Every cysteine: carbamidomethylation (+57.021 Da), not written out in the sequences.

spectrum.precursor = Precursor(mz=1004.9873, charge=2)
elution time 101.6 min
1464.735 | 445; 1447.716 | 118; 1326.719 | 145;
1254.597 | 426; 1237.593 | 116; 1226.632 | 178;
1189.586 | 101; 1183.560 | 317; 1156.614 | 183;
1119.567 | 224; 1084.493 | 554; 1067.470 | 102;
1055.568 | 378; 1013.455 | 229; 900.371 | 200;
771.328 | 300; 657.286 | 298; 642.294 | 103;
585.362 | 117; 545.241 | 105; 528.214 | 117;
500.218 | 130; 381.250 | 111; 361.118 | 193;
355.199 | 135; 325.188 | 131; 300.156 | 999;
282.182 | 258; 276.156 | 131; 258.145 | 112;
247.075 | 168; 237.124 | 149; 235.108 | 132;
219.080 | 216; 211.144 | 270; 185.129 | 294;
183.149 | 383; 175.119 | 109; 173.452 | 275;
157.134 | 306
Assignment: ALDMNPIAVALENHEDEK
Confidence: confident
Runners-up: -
PTMs: none; Chemical formula: C85H137N23O31S; Monoisotopic mass: 2007.9572 Da; Error: +1.4 ppm; Matched intensity: 74%; Protein match: Pyruvate synthase (nifJ, D5RDA3); Position in protein: 773-790; Protein's organism: Fusobacterium nucleatum
Ion assignments: a2+ at 157.13; int PI-CO at 183.15; b2+ at 185.13; int PI at 211.14; int DM-CO at 219.08; int DM at 247.08; y2-H2O+ at 258.15; y2+ at 276.16; int PIA at 282.18; b3+ at 300.16; int NPI at 325.19; int DMN at 361.12; int PIAV at 381.25; b5-NH3+ at 528.21; b5+ at 545.24; b6+ at 642.29; y5+ at 657.29; y6+ at 771.33; y7+ at 900.37; y8+ at 1013.46; y9-NH3+ at 1067.47; y9+ at 1084.49; y10+ at 1183.56; y11+ at 1254.60; y13-NH3+ at 1447.72; y13+ at 1464.74

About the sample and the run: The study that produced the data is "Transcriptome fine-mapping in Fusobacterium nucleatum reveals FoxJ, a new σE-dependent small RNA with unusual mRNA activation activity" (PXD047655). Taxon: Fusobacterium nucleatum subsp. nucleatum ATCC 23726. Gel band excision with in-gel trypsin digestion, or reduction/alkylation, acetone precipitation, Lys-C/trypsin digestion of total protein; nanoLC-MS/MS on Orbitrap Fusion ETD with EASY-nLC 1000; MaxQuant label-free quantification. Recorded for this sample: strain: ATCC 23726; material: cells; genome: NZ_CP028109.1. For digestion, trypsin was used. Setup: Orbitrap Fusion, HCD.